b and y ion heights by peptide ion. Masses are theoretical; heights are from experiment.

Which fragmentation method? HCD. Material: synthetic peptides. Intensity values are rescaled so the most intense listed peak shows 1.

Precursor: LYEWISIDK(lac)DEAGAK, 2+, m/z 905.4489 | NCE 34
147.113:0.499 y1
218.150:0.076 y2
275.171:0.228 y3
277.155:0.565 b2
346.208:0.397 y4
406.197:0.434 b3
475.251:0.205 y5
590.278:0.148 y6
592.277:0.152 b4
790.394:0.321 y7
905.421:0.777 y8
1018.505:0.176 y9
1105.537:1.000 y10
1218.621:0.346 y11
1404.701:0.172 y12

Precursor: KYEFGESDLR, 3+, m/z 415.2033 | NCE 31
175.119:0.374 y1
211.108:0.018 b3²⁺
245.635:0.047 y4²⁺
284.642:0.003 b4²⁺
288.203:1.000 y2
292.166:0.125 b2
313.153:0.029 b5²⁺
403.230:0.270 y3
412.201:0.010 y7²⁺
421.208:0.331 b3
490.262:0.600 y4
568.277:0.138 b4
619.305:0.084 y5
625.298:0.228 b5
676.326:0.075 y6
754.341:0.104 b6
841.373:0.002 b7
956.400:0.008 b8

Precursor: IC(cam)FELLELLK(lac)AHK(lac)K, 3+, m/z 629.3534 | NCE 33
147.113:1.000 y1
347.229:0.525 y2
484.288:0.330 y3
555.325:0.827 y4
755.441:0.616 y5
776.401:0.416 b6
868.525:0.569 y6
886.984:0.262 y13²⁺
1110.652:0.363 y8
1223.736:0.408 y9